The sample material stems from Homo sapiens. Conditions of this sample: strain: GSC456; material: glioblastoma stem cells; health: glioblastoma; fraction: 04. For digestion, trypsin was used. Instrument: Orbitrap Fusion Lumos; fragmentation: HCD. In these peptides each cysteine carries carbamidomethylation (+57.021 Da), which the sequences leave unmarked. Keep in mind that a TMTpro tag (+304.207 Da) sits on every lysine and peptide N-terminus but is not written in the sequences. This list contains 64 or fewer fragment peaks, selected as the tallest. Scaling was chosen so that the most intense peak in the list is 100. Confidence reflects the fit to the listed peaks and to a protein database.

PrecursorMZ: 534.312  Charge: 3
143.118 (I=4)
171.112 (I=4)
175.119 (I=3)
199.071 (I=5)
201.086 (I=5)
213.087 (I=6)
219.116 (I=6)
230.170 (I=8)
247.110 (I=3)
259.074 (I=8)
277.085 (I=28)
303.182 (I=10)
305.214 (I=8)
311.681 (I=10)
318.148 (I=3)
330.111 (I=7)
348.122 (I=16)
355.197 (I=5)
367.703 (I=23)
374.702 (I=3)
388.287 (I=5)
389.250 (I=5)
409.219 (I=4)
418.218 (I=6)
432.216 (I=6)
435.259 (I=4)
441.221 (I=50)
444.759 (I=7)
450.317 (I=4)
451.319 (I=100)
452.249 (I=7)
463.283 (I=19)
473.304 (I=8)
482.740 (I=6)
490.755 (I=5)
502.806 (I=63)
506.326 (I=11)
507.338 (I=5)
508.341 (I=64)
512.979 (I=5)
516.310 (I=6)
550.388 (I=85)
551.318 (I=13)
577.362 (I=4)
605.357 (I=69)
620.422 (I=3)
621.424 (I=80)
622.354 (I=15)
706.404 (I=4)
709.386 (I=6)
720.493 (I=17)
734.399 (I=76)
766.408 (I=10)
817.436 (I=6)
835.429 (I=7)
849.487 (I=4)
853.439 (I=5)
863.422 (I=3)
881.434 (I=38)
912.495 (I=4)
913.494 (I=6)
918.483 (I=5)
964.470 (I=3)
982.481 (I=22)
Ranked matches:
1) GTAAEM[Oxidation]VAVK - 99%
PTMs: oxidation on M6
Elemental formula: C57[13C]14H123N13[15N]4O21S
Calculated monoisotopic mass: 1599.9151 Da
Explained intensity: 60%
Cleavages seen: 7 of 9
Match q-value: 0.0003
Taxon: Homo sapiens
Order not shown by the fragments: G1-T2
Peak annotations:
143.118 (I=4) [internal-VA-CO]
171.112 (I=4) [internal-VA]
175.119 (I=3) [?]
199.071 (I=5) [?]
201.086 (I=5) [internal-AE]
213.087 (I=6) [?]
219.116 (I=6) [internal-M[Oxidation]V-CO]
230.170 (I=8) [?]
247.110 (I=3) [internal-M[Oxidation]V]
259.074 (I=8) [internal-EM[Oxidation]-H2O]
277.085 (I=28) [internal-EM[Oxidation]]
303.182 (I=10) [?]
305.214 (I=8) [tag ion]
311.681 (I=10) [?]
318.148 (I=3) [internal-M[Oxidation]VA]
330.111 (I=7) [internal-AEM[Oxidation]-H2O]
348.122 (I=16) [internal-AEM[Oxidation]]
355.197 (I=5) [?]
367.703 (I=23) [?]
374.702 (I=3) [?]
388.287 (I=5) [?]
389.250 (I=5) [?]
409.219 (I=4) [?]
418.218 (I=6) [?]
432.216 (I=6) [?]
435.259 (I=4) [?]
441.221 (I=50) [?]
444.759 (I=7) [?]
450.317 (I=4) [?]
451.319 (I=100) [y1]
452.249 (I=7) [?]
463.283 (I=19) [b2]
473.304 (I=8) [?]
482.740 (I=6) [?]
490.755 (I=5) [?]
502.806 (I=63) [?]
506.326 (I=11) [a3]
507.338 (I=5) [?]
508.341 (I=64) [?]
512.979 (I=5) [parent-CH4SO+++]
516.310 (I=6) [b3-H2O]
550.388 (I=85) [y2]
551.318 (I=13) [?]
577.362 (I=4) [a4]
605.357 (I=69) [b4]
620.422 (I=3) [?]
621.424 (I=80) [y3]
622.354 (I=15) [?]
706.404 (I=4) [a5]
709.386 (I=6) [?]
720.493 (I=17) [y4]
734.399 (I=76) [b5]
766.408 (I=10) [?]
817.436 (I=6) [b6-CH4SO]
835.429 (I=7) [?]
849.487 (I=4) [?]
853.439 (I=5) [a6]
863.422 (I=3) [b6-H2O]
881.434 (I=38) [b6]
912.495 (I=4) [?]
913.494 (I=6) [?]
918.483 (I=5) [?]
964.470 (I=3) [?]
982.481 (I=22) [?]